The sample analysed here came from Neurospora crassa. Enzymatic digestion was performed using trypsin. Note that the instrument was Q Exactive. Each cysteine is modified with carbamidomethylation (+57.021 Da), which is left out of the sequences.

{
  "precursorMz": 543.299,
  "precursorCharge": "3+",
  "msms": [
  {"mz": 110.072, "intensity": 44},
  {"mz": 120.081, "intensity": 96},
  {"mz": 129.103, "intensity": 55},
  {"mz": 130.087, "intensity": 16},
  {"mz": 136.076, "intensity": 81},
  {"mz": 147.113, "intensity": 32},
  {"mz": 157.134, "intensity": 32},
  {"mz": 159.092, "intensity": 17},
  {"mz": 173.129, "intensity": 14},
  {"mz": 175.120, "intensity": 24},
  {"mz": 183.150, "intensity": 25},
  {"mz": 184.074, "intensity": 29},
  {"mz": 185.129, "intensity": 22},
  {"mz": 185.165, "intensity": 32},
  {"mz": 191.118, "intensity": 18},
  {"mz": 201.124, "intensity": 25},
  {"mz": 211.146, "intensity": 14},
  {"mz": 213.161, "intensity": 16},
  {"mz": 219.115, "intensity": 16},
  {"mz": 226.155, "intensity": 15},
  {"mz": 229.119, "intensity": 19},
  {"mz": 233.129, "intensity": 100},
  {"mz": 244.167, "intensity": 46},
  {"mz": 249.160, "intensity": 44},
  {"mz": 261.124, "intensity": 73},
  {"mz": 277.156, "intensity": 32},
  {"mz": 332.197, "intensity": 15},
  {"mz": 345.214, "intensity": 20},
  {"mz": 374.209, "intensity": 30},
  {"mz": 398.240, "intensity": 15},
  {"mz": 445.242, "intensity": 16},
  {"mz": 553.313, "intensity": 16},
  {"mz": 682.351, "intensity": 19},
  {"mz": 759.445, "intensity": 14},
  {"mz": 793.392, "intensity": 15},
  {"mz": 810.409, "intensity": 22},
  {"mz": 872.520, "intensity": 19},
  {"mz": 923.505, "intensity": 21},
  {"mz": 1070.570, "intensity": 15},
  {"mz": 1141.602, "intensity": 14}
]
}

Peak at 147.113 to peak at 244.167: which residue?
The difference is 97.054, which corresponds to proline (P), residue mass 97.053.

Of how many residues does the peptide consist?
14 residues in total.

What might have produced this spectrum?
IPYLAFLQEHATPK
Assignment confidence: 99%

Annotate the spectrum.
233.129 (PY-CO internal); 120.081 (imm(F)); 136.076 (imm(Y)); 261.124 (PY internal); 129.103 (y(1)-H2O); 244.167 (y(2)); 110.072 (imm(H)); 157.134 (LA-CO internal); 147.113 (y(1)); 277.156 (y(5)(2+)); 374.209 (b(3)); 183.150 (a(2)); 185.129 (LA internal); 810.409 (y(7)); 923.505 (y(8)); 345.214 (y(3)); 682.351 (y(6)); 191.118 (AF-CO internal); 553.313 (y(5)); 130.087 (y(1)-NH3); 219.115 (AF internal); 398.240 (y(4)-H2O); 332.197 (LAF internal); 1070.570 (y(9)); 793.392 (y(7)-NH3); 226.155 (y(2)-H2O); 1141.602 (y(10)); 211.146 (b(2))

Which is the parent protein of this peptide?
FF domain-containing protein (NCU17058, V5ILU6), residues 397 to 410.